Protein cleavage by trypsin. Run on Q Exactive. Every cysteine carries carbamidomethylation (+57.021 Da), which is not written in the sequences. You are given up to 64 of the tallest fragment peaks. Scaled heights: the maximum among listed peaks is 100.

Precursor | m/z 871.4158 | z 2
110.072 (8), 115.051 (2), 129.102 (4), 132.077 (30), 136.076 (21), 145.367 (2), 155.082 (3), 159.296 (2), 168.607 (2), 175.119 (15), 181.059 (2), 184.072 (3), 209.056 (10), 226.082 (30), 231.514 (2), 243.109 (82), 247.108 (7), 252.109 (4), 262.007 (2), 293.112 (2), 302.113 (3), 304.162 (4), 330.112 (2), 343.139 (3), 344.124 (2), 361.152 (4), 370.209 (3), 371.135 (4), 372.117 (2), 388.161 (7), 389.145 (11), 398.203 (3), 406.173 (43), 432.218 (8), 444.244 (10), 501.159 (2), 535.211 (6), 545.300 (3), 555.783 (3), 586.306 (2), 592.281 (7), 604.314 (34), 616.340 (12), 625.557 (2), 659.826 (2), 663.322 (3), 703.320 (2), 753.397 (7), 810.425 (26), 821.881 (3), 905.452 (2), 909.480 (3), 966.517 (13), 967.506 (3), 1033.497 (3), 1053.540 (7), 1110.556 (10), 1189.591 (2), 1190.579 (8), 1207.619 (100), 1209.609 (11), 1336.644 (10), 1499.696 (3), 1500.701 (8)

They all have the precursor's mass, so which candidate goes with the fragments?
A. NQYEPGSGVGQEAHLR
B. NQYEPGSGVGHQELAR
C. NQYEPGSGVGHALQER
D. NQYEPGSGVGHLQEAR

C, namely NQYEPGSGVGHALQER. Match counts for b and y ions: 15 for A, 16 for B, 19 for C and 16 for D.

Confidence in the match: high
Assignments:
  1207.619 y12
  243.109 b2
  406.173 b3
  604.314 y12^2
  226.082 b2-NH3
  810.425 y7
  136.076 imm Y
  175.119 y1
  966.517 y9
  616.340 y5
  389.145 b3-NH3
  1336.644 y13
  1110.556 y11
  110.072 imm H
  432.218 y3
  1190.579 y12-NH3
  753.397 y6
  388.161 b3-H2O
  1053.540 y10
  535.211 b4
  304.162 y2
  398.203 int PGSGV
  1499.696 y14
  545.300 y4
  155.082 int PG
  555.783 y11^2
  909.480 y8
  1189.591 y12-H2O
  659.826 y13-H2O^2
  293.112 int YE